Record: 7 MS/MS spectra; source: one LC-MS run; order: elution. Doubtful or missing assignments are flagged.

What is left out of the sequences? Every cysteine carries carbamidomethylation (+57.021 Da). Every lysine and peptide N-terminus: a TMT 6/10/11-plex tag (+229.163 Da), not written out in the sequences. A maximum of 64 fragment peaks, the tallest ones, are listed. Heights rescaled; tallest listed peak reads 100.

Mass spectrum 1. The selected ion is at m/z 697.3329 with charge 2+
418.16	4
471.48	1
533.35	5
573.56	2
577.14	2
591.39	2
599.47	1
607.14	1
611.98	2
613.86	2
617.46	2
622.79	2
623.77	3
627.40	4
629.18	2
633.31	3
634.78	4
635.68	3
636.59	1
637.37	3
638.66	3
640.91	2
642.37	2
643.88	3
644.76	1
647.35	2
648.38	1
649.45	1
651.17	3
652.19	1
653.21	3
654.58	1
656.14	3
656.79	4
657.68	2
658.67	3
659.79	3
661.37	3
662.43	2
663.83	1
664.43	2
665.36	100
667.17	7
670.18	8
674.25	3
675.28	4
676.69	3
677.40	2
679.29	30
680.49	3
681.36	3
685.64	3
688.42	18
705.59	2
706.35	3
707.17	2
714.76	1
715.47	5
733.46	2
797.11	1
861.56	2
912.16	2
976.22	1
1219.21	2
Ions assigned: y3 +NER at 418.16, y4 +D at 533.35, b5 at 861.56, prec-H2O²⁺ at 688.42
Possible peptides:
- LQM[+15.9949]QDDNER [0.90]
Chemical formula: C52[13C]4H93N16[15N]O22S; Intensity explained: 10%; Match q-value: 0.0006; Residues whose order the peaks leave open: L1-D5, N7-R9

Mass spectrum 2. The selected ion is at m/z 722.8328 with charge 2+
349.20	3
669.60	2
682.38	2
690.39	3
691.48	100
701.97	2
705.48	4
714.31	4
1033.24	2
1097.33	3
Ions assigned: y3 +SSR at 349.20, b5 at 705.48
Possible peptides:
- GSPM[+15.9949]SFEDSSR [0.60]

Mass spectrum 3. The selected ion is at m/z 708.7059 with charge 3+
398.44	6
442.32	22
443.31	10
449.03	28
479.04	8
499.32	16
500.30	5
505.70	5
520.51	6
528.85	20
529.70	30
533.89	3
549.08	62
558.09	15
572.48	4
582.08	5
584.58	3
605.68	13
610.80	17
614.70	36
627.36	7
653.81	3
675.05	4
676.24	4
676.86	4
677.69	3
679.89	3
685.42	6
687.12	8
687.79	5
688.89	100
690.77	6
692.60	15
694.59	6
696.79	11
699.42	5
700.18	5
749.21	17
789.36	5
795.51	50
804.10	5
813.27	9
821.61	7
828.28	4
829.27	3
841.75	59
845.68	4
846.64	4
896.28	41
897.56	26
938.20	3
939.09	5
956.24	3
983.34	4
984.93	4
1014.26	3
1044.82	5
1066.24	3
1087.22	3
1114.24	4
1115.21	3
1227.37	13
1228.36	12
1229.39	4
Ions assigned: y6 at 749.21, y7 +F at 896.28, y7²⁺ at 449.03, y9²⁺ +GL at 533.89, b8²⁺ at 529.70, b9²⁺ +G at 558.09, b10²⁺ +L at 614.70, b9-H2O²⁺ at 549.08, b10-H2O²⁺ at 605.68
Possible peptides:
- M[+15.9949]IPGVVDTGLFINM[+15.9949]AER [0.90]
Chemical formula: C90[13C]4H155N22[15N]O28S2; Intensity explained: 30%; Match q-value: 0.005; Residues whose order the peaks leave open: M1-T8, I12-R17

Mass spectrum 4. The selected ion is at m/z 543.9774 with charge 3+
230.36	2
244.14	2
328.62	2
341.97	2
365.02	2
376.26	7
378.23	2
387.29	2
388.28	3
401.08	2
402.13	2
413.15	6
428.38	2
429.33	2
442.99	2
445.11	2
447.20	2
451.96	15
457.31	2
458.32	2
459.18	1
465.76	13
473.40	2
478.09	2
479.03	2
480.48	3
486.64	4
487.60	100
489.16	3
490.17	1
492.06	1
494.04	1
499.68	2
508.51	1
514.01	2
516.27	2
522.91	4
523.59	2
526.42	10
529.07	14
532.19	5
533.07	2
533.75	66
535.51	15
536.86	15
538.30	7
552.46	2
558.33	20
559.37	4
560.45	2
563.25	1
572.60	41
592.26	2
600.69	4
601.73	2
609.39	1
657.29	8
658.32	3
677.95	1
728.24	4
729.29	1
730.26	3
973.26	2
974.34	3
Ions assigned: y5 at 558.33, y6 +V at 657.29, b6²⁺ at 451.96, b7²⁺ +A at 487.60, b8²⁺ +V at 536.86, b9²⁺ +A at 572.60, y5+i at 559.37, y6+i at 658.32
Possible peptides:
- VVPTFEAVAPQSR [0.99]
Chemical formula: C71[13C]4H121N18[15N]O21; Intensity explained: 46%; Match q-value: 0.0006; Residues whose order the peaks leave open: V1-E6, P10-R13

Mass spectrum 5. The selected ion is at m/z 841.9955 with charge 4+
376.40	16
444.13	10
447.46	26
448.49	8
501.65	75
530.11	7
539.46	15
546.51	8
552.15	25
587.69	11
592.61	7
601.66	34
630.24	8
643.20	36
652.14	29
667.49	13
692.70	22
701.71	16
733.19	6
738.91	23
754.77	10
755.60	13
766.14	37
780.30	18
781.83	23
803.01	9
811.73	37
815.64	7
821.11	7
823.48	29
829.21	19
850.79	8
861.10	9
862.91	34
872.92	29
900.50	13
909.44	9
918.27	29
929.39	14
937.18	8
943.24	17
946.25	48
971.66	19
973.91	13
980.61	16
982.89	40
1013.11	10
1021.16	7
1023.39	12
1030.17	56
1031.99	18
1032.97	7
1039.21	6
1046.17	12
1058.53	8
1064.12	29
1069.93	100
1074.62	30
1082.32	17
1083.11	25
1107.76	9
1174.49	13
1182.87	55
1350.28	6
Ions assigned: y1 +K at 376.40, y2 +Y at 539.46, y3 +Q at 667.49, y4 +L at 780.30, y5 +E at 909.44, y9²⁺ at 811.73, y10²⁺ +V at 861.10, y11²⁺ +N at 918.27, y12²⁺ +E at 982.89, y13²⁺ +V at 1031.99, y14²⁺ +T at 1083.11, y16²⁺ +TV at 1182.87, y20³⁺ at 1013.11, b4²⁺ at 444.13, b5²⁺ +D at 501.65, b6²⁺ +T at 552.15, b7²⁺ +V at 601.66, b8²⁺ +T at 652.14, b9²⁺ +V at 701.71, b10²⁺ +E at 766.14, b12²⁺ +NV at 872.92, b13²⁺ +L at 929.39, b14²⁺ +K at 1107.76, b14³⁺ at 738.91, b17³⁺ +QNE at 862.91, b18²⁺ +L at 1350.28, b18³⁺ at 900.50, y6 or y13-H2O²⁺ at 1023.39
Possible peptides:
- VKAEDTVTVENVLKQNELQYK [0.99]
Chemical formula: C139[13C]16H258N32[15N]4O45; Intensity explained: 50%; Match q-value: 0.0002; Residues whose order the peaks leave open: K2-E4, Q15-N16

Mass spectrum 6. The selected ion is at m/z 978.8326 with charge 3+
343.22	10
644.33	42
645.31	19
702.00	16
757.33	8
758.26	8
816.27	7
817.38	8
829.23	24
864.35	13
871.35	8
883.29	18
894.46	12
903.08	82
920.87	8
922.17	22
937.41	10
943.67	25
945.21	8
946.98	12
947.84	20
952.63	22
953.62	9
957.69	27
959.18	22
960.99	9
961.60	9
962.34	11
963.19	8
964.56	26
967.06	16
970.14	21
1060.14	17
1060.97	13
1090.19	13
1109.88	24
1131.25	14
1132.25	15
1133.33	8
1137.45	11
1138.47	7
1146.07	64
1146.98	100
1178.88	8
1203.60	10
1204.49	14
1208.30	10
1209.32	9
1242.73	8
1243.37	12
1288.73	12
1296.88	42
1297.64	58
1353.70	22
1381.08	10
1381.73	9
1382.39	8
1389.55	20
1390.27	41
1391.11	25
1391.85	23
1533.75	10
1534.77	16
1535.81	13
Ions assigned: y6 at 816.27, y12 at 1533.75, y15²⁺ +ENR at 967.06, y18²⁺ +LNM at 1146.07, y19²⁺ +D at 1203.60, y20²⁺ +W at 1296.88, b1 +I at 343.22, b3 +WD at 644.33, b4 +L at 757.33, b5 +N at 871.35, b12²⁺ at 864.35, b15²⁺ +TYQ at 1060.14, b16²⁺ +V at 1109.88, b18²⁺ +HE at 1242.73, b19³⁺ +Y at 883.29, b20²⁺ +L at 1381.08, b3+i at 645.31
Possible peptides:
- IWDLNMENRPVETYQVHEYLR [0.99]
Chemical formula: C129[13C]4H201N34[15N]O38S; Intensity explained: 27%; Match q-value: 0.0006; Residues whose order the peaks leave open: E7-R9, P10-E12, T13-Q15, H17-E18

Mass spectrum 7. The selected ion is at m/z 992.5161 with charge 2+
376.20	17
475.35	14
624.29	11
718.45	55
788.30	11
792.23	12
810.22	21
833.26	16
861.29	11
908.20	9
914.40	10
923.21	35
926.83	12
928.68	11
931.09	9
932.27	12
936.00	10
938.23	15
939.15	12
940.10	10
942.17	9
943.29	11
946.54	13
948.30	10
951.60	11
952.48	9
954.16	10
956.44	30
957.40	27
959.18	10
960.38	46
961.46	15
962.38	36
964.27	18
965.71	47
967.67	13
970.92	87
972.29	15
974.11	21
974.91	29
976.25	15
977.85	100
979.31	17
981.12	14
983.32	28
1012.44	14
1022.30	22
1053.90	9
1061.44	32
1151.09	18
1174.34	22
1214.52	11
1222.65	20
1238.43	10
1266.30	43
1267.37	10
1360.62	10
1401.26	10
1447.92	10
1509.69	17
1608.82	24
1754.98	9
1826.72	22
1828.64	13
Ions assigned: y1 +K at 376.20, y2 +V at 475.35, y4 +NE at 718.45, y5 +D at 833.26, y6 +E at 962.38, y7 +V at 1061.44, y8 +L at 1174.34, y9 +W at 1360.62, b3 +FCS at 624.29, b4 +W at 810.22, b5 +L at 923.21, b6 +V at 1022.30, b8 +ED at 1266.30, b10 +NE at 1509.69, b11 +V at 1608.82, b4-H2O at 792.23, prec-H2O²⁺ at 983.32, b8+i at 1267.37
Possible peptides:
- FCSWLVEDNEVK [0.99]
Chemical formula: C84[13C]8H140N18[15N]2O26S; Intensity explained: 33%; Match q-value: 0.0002; Residues whose order the peaks leave open: F1-S3, N9-E10

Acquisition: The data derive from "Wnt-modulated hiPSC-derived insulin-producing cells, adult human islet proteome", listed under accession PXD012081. The analysed material came from Homo sapiens. Experimental condition: run type: fraction series; material: hiPSC-derived pancreatic endocrine cells and adult pancreatic islets (mixed in TMT pool); extract: basic pH reversed-phase peptide fraction. The protein sample was treated with trypsin for digestion. MS2 spectra: CID, acquired on Orbitrap Fusion. Expect fragment mass errors of up to 0.5 m/z.